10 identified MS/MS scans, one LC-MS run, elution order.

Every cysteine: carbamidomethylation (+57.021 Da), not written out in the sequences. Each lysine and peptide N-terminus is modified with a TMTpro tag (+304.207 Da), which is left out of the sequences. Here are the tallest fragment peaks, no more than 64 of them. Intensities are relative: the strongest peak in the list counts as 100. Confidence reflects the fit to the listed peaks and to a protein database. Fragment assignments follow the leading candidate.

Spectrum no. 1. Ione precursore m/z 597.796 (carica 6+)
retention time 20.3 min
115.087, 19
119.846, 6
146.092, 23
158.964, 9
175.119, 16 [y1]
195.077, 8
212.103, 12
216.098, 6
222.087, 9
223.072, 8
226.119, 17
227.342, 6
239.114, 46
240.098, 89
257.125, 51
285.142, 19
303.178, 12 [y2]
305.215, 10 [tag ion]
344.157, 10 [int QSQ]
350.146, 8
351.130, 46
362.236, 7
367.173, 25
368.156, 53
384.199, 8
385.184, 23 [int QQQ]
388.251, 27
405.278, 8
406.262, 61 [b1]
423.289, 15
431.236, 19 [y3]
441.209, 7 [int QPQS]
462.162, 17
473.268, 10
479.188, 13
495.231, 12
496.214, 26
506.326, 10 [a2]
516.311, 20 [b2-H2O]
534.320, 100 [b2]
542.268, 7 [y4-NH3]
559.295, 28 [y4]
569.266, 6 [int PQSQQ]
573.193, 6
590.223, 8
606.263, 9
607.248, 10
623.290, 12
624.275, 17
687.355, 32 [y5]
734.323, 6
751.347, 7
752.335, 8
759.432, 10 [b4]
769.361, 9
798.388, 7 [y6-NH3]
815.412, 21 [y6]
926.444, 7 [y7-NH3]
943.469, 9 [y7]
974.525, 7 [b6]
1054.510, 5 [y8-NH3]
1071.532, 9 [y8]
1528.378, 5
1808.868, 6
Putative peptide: TQPQSQQQQQQQQQQQQQQQQQQQQR
Est. probability: 90%
Runners-up: n/a
Formula: C136[13C]7H234N52[15N]2O54
Matched intensity: 38%
Source protein: Cytoplasmic polyadenylation element binding protein 3 (Cpeb3, D4AD99)

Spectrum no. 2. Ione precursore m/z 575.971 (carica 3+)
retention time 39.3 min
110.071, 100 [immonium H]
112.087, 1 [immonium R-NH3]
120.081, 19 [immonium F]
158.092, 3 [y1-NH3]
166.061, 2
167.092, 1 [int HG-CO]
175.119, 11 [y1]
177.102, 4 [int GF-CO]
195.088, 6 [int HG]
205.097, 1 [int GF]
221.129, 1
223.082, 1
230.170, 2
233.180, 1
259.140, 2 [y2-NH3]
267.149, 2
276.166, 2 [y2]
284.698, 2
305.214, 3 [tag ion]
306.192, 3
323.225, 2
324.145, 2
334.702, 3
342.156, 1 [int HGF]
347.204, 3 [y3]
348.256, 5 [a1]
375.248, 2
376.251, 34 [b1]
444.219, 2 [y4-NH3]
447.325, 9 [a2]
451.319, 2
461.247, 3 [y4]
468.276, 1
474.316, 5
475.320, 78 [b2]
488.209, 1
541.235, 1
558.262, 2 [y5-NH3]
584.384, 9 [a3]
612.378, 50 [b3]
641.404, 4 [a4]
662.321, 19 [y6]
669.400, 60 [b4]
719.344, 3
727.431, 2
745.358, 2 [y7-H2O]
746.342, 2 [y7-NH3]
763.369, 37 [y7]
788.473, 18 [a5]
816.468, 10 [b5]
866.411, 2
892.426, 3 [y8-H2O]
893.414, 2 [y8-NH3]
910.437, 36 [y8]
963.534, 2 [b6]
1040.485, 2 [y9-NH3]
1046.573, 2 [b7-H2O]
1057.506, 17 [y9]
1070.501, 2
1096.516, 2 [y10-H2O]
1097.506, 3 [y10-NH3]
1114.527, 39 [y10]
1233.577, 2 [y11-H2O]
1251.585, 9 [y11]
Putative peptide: AVHGFFTSNNATR
Est. probability: 99%
Runners-up: n/a
Formula: C70[13C]7H117N21[15N]2O22
Matched intensity: 94%
Source protein: 26S proteasome non-ATPase regulatory subunit 3 (Psmd3, A6HIT6)

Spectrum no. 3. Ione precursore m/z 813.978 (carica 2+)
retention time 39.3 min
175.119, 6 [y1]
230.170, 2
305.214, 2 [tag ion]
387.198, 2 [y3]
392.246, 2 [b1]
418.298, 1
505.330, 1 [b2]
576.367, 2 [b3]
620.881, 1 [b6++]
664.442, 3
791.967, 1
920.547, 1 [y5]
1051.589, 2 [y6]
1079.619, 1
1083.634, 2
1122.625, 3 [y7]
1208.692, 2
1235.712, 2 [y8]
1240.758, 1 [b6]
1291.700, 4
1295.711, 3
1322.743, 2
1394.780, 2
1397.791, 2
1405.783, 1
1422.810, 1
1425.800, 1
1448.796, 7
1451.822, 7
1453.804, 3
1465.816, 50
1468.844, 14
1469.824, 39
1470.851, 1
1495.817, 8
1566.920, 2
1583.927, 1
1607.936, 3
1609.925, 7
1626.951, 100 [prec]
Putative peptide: SLAMTKPDR
Est. probability: 90%
Runners-up: n/a
Formula: C58[13C]14H125N15[15N]4O20S
Matched intensity: 42%

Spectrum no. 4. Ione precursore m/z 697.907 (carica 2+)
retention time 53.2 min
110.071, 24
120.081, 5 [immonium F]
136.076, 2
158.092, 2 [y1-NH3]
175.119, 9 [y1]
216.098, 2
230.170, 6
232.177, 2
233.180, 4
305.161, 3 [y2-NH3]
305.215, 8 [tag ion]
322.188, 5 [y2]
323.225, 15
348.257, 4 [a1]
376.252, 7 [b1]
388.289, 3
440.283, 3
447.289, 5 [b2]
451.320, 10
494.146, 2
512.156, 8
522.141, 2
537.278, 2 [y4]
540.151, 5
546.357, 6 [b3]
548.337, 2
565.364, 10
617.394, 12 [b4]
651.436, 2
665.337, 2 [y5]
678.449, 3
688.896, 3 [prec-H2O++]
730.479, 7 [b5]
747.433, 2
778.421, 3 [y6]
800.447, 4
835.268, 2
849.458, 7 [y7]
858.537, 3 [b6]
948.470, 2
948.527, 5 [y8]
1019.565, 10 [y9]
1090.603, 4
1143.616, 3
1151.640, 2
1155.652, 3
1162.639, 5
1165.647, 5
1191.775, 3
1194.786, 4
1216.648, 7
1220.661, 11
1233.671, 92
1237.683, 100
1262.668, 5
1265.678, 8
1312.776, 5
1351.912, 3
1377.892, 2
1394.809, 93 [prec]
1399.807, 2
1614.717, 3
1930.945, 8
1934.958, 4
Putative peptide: AAVAIQSQFR
Est. probability: 99%
Runners-up: n/a
Formula: C56[13C]7H104N16[15N]2O17
Matched intensity: 34%
Source protein: Calmodulin regulator protein PCP4 (Pcp4, P63055)

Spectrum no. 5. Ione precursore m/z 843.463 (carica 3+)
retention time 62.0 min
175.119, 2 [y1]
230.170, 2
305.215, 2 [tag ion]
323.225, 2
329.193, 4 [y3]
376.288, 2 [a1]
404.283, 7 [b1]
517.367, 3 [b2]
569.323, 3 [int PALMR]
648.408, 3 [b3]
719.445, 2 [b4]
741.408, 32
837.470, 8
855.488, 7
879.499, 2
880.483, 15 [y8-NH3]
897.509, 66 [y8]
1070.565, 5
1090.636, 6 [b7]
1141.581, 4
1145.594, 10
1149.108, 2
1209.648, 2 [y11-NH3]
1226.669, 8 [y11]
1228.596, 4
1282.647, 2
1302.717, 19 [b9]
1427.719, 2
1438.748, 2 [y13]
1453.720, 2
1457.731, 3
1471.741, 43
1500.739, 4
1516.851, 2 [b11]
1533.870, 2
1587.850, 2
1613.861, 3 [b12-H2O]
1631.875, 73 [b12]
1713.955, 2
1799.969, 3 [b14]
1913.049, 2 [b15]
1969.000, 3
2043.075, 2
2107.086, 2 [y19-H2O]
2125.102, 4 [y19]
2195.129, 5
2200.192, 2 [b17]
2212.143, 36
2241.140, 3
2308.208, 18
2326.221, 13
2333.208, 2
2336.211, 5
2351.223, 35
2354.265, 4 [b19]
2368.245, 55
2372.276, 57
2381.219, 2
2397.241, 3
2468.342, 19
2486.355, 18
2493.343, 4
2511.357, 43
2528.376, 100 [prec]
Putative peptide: VLMATNRPDTLDPALMRPGR
Est. probability: 99%
Runners-up: n/a
Formula: C102[13C]7H187N31[15N]2O31S2
Matched intensity: 42%
Source protein: 26S proteasome regulatory subunit 7 (Psmc2, Q63347)

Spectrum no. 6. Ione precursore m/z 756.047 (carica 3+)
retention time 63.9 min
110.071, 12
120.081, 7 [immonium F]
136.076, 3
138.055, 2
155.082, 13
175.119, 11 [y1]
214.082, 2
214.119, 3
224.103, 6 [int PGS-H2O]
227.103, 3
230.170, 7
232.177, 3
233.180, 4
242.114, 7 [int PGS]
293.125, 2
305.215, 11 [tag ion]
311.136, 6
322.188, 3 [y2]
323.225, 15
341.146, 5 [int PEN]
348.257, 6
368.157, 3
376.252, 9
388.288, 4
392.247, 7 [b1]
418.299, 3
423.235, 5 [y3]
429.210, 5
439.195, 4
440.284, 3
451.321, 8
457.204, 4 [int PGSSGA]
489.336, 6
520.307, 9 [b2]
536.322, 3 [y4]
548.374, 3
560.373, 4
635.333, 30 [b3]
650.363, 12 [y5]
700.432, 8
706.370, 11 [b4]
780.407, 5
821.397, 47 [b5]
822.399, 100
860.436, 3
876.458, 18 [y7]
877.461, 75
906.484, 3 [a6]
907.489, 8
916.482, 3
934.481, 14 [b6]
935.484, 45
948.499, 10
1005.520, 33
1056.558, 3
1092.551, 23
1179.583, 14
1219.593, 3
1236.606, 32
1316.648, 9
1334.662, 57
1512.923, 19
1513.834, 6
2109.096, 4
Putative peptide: SQDADLPGSSGAPENLTFR
Est. probability: 99%
Runners-up: n/a
Formula: C90[13C]7H153N25[15N]2O35
Matched intensity: 26%

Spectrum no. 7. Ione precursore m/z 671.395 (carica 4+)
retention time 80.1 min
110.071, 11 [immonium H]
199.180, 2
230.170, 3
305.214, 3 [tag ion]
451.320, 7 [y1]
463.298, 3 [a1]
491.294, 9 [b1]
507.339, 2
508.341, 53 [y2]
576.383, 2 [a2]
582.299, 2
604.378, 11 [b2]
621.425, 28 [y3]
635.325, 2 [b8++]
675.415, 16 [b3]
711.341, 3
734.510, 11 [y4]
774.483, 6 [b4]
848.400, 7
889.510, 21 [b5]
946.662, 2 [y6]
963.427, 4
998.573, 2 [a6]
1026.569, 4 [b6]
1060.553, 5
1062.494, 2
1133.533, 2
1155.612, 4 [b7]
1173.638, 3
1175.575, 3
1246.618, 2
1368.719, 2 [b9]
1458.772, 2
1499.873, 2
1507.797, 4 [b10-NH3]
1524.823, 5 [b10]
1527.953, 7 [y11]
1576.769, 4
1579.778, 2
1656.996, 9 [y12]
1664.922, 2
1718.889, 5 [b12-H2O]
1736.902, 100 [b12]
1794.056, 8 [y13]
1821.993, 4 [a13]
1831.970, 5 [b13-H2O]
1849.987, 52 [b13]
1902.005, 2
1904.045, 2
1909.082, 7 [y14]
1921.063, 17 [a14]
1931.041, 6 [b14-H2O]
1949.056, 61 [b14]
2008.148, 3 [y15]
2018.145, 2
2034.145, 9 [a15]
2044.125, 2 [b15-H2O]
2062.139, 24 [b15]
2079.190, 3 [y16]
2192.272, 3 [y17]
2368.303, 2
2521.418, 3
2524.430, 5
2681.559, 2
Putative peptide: WLAVDHENVRPDIVLLGK
Est. probability: 99%
Runners-up: n/a
Formula: C111[13C]14H202N28[15N]4O32
Matched intensity: 88%
Source protein: Ornithine aminotransferase, mitochondrial (Oat, P04182)

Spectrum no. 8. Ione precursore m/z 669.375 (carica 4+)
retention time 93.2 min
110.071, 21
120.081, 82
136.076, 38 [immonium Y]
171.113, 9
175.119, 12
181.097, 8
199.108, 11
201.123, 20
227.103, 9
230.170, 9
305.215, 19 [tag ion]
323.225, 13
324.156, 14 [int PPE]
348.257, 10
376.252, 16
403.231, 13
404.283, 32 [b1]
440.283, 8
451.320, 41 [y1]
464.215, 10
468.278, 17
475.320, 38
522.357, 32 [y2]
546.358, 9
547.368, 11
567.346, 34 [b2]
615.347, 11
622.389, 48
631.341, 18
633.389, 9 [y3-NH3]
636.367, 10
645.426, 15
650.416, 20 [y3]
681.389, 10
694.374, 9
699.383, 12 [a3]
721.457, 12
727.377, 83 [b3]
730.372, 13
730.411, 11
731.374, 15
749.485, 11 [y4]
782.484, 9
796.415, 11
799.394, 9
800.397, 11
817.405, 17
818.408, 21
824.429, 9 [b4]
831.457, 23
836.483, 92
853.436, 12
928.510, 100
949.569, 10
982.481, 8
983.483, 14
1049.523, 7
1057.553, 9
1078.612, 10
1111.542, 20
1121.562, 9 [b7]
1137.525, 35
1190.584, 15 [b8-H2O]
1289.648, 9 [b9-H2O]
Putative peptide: VYCPPEASVLLASYAVQAK
Est. probability: 99%
Runners-up: n/a
Formula: C110[13C]14H198N24[15N]4O34S
Matched intensity: 30%
Source protein: Merlin (Nf2, Q63648)

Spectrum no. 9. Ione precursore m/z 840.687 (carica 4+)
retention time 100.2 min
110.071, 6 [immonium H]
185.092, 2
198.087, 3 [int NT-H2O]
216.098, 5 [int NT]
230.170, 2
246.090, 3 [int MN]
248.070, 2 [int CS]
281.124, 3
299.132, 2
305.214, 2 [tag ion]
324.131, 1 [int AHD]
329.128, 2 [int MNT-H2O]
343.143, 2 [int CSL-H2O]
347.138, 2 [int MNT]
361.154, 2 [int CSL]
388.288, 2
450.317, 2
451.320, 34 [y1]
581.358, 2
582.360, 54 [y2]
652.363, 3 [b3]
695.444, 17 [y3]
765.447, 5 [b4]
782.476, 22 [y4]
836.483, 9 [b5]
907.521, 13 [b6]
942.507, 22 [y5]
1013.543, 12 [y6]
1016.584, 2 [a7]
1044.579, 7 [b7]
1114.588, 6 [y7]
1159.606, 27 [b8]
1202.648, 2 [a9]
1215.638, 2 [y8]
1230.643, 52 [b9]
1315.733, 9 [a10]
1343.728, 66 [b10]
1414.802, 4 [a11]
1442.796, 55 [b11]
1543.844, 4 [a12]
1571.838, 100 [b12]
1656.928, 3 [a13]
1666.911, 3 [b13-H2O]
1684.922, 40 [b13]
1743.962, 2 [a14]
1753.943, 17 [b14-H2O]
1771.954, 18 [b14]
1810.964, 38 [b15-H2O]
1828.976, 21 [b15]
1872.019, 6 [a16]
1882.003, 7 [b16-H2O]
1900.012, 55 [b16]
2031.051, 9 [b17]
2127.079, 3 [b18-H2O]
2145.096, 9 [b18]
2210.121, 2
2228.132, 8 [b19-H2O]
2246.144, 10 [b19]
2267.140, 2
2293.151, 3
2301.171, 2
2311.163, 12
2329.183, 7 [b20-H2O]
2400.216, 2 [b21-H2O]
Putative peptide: FEALAAHDALVELSGAMNTTACSLMK
Est. probability: 99%
Runners-up: n/a
Formula: C133[13C]14H241N33[15N]4O45S3
Matched intensity: 96%
Source protein: Fumarate hydratase, mitochondrial (Fh, P14408)

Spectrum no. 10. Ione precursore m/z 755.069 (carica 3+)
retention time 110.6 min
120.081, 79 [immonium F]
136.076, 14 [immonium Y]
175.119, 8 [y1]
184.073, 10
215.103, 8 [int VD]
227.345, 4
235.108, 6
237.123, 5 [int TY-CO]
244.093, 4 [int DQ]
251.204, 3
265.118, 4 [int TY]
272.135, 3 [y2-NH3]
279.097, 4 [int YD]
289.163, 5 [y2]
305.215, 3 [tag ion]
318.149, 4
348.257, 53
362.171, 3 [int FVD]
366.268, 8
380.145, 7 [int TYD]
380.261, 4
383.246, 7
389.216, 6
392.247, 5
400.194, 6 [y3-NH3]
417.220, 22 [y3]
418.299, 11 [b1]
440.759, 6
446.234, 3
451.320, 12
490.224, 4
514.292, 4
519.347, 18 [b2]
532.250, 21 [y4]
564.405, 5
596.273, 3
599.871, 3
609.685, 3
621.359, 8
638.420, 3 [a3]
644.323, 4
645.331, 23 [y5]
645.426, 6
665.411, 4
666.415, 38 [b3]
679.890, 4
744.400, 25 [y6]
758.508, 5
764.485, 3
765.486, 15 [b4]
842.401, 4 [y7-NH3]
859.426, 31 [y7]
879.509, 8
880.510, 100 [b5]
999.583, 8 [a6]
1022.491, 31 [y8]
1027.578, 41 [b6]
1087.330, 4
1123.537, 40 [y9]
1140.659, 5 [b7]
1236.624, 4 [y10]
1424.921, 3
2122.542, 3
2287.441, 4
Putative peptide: LTFVDFLTYDVLDQNR
Est. probability: 99%
Runners-up: n/a
Formula: C98[13C]7H160N22[15N]2O31
Matched intensity: 74%
Source protein: Glutathione S-transferase Mu 5 (Gstm5, Q9Z1B2)

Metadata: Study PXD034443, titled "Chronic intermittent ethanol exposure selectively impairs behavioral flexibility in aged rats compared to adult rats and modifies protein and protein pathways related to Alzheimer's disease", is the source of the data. Sample organism: Rattus norvegicus. Sample conditions: material: hippocampus; time: aged (70 weeks old at start); tmt mix: ethanol gavage and water gavage rats; fraction: 13. Protease used: trypsin. Instrument: Q Exactive HF.